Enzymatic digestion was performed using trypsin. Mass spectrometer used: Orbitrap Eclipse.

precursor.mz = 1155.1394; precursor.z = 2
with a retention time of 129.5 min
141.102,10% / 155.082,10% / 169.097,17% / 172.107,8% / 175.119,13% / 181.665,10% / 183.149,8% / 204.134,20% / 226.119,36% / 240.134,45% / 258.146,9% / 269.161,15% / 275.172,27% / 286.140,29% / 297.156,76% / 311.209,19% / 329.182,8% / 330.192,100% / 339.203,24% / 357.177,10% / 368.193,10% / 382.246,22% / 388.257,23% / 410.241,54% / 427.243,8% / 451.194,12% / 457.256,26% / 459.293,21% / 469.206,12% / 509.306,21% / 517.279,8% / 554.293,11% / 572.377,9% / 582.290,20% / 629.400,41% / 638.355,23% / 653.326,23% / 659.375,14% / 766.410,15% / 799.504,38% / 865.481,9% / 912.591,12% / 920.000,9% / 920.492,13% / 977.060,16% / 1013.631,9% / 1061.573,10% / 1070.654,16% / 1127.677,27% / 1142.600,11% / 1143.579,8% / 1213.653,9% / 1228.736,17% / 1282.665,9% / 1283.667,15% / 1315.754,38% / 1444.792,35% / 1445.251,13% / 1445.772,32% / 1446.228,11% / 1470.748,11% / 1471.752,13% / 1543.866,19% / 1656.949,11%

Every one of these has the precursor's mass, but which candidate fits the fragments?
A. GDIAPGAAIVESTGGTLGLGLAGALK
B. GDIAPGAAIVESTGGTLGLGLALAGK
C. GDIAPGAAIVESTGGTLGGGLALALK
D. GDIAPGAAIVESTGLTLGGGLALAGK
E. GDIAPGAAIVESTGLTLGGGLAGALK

Best fit: B
How many b and y ions match? 21 for A, 23 for B, 17 for C, 20 for D and 18 for E.

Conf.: very high, 99%
Peaks accounted for:
| m/z | ion |
|---|---|
| 204.13 | y2 |
| 275.17 | y3 |
| 388.26 | y4 |
| 459.29 | y5 |
| 572.38 | y6 |
| 629.40 | y7 |
| 799.50 | y9 |
| 912.59 | y10 |
| 1013.63 | y11 |
| 1070.65 | y12 |
| 1127.68 | y13 |
| 1228.74 | y14 |
| 1315.75 | y15 |
| 1444.79 | y16 |
| 1543.87 | y17 |
| 1656.95 | y18 |
| 977.06 | y22++ |
| 286.14 | b3 |
| 357.18 | b4 |
| 582.29 | b7 |
| 653.33 | b8 |
| 766.41 | b9 |
| 865.48 | b10 |
| 258.15 | a3 |
| 329.18 | a4 |
| 554.29 | a7 |
| 226.12 | internal APG |
| 297.16 | internal APGA |
| 339.20 | internal IAPG |
| 410.24 | internal PGAAI |
| 509.31 | internal PGAAIV |